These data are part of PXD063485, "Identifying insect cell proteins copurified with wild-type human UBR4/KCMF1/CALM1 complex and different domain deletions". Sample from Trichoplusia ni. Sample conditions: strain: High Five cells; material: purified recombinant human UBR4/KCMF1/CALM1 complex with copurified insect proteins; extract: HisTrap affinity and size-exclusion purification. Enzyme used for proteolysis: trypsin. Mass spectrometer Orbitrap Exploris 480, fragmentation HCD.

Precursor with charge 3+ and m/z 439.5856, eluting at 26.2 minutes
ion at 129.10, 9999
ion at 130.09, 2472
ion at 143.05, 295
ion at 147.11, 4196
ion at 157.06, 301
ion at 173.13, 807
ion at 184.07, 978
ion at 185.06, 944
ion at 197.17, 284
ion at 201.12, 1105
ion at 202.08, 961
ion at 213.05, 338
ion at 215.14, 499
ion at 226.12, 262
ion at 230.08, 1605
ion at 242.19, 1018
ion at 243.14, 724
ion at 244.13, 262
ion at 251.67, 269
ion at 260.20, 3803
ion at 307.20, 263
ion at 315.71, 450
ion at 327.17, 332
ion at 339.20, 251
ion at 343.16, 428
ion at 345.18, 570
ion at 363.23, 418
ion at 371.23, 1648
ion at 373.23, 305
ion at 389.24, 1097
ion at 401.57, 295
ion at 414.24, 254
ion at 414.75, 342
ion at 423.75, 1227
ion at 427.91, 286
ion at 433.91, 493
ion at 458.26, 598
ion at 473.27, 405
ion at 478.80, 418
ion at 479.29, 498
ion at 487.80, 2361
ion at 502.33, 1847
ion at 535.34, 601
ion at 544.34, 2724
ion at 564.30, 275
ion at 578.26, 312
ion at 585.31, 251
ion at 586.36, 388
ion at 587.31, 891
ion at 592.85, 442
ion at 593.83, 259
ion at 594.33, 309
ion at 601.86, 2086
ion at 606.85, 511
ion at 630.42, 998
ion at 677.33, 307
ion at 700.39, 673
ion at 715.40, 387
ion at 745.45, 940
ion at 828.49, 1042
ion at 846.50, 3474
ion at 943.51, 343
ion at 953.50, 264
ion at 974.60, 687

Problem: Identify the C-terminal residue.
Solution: K, that is, lysine.

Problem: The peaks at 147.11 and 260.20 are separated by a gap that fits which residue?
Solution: A gap of 113.09 fits leucine or isoleucine (L/I), residue mass 113.08.

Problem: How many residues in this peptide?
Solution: The peptide has 11 residues.

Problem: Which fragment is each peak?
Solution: y1 +K 147.11, y2 +I 260.20, y3 +E 389.24, y4 +I 502.33, y4^2 251.67, y5 +K 630.42, y5^2 315.71, y6 +D 745.45, y6^2 373.23, y7 +T 846.50, y7^2 423.75, y8 +K 974.60, y8^2 487.80, y9^2 +L 544.34, y9^3 363.23, y10^2 +D 601.86, y10^3 401.57, b2 +ND 230.08, b3 +L 343.16, y1-H2O 129.10, y1-NH3 130.09, y2-H2O 242.19, y3-H2O 371.23, y5-NH3^2 307.20, y7-H2O 828.49, y7-H2O^2 414.75, y8-H2O^2 478.80, y8-NH3^2 479.29, y9-H2O^2 535.34, y10-H2O^2 592.85, b2-NH3 213.05, a2 202.08, prec-NH3^3 433.91, internal-IE-CO 215.14, internal-IE 243.14, internal-DK 244.13, internal-KTD-H2O 327.17, internal-KTD 345.18, internal-DLKT 458.26, internal-KTDK 473.27

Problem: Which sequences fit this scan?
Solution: NDLKTDKIEIK 99%